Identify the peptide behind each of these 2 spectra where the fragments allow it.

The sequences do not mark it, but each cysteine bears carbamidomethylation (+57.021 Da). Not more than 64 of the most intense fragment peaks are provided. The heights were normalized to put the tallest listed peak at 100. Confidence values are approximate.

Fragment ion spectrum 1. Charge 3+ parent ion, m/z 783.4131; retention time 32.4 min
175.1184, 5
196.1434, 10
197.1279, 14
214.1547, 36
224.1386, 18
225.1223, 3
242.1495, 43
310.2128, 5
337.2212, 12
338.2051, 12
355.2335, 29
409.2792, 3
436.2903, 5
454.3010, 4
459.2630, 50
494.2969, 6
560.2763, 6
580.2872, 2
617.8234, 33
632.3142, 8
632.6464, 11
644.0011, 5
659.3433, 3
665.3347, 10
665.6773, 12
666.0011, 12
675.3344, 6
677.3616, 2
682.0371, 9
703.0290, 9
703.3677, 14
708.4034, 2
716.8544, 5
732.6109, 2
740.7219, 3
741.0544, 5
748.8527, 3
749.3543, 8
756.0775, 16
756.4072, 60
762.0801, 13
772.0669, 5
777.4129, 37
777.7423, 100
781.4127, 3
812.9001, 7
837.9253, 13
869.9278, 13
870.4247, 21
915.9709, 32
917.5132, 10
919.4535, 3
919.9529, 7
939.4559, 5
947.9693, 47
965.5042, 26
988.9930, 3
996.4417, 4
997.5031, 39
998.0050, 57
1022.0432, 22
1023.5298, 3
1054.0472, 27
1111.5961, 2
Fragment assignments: -
Candidate peptides: unknown

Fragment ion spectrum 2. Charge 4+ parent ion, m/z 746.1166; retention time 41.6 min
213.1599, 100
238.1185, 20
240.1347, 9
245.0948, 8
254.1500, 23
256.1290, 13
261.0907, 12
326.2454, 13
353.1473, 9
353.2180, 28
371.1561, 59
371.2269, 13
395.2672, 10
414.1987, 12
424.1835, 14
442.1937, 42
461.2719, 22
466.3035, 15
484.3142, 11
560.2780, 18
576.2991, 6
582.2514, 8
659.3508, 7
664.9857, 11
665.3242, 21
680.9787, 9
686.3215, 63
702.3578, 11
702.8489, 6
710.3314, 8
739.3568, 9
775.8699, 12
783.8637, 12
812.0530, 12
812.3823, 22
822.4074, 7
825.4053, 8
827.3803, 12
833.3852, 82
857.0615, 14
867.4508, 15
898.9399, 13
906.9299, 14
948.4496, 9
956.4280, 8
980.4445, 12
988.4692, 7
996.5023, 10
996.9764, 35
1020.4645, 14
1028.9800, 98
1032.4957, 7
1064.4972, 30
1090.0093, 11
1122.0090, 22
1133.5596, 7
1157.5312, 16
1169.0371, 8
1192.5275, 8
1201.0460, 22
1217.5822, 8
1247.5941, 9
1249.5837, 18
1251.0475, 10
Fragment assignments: 461.2719 (y4), 576.2991 (y5 +D), 739.3568 (y6 +Y), 867.4508 (y7 +K), 996.5023 (y8 +E), 1133.5596 (y9 +H), 1247.5941 (y10 +N), 702.3578 (y12^2+ +GV), 783.8637 (y13^2+ +M(diox)), 906.9299 (y15^2+ +FV), 980.4445 (y16^2+ +M(ox)), 1028.9800 (y17^2+ +P), 686.3215 (y17^3+), 1064.4972 (y18^2+ +A), 1122.0090 (y19^2+ +D), 1157.5312 (y20^2+ +A), 1201.0460 (y21^2+ +S), 1249.5837 (y22^2+ +P), 857.0615 (y23^3+ +A), 213.1599 (b2 +VI), 326.2454 (b3 +I), 484.3142 (b5 +SA), 665.3242 (y11-NH3^2+), 948.4496 (y16-CH4SO^2+), 996.9764 (y17-CH4SO^2+), 1020.4645 (y17-NH3^2+), 1032.4957 (y18-CH4SO^2+), 1090.0093 (y19-CH4SO^2+), 1192.5275 (y21-NH3^2+), 395.2672 (b4-H2O), 466.3035 (b5-H2O), 238.1185 (internal SAP-H2O), 245.0948 (internal PM(ox)), 256.1290 (internal SAP), 371.1561 (internal PSAD), 442.1937 (internal PSADA)
Candidate peptides:
- VIISAPSADAPM(ox)FVM(diox)GVNHEKYDNSLK, probable, 90%
Modifications: oxidation on M12 and dioxidation on M15; Monoisotopic mass: 2980.4310 Da; Taxon: Homo sapiens

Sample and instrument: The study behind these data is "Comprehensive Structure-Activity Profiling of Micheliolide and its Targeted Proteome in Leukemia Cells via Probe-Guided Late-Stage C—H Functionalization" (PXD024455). Species sampled: Homo sapiens. The enzyme used for digestion was trypsin. Measured on Q Exactive Plus (HCD).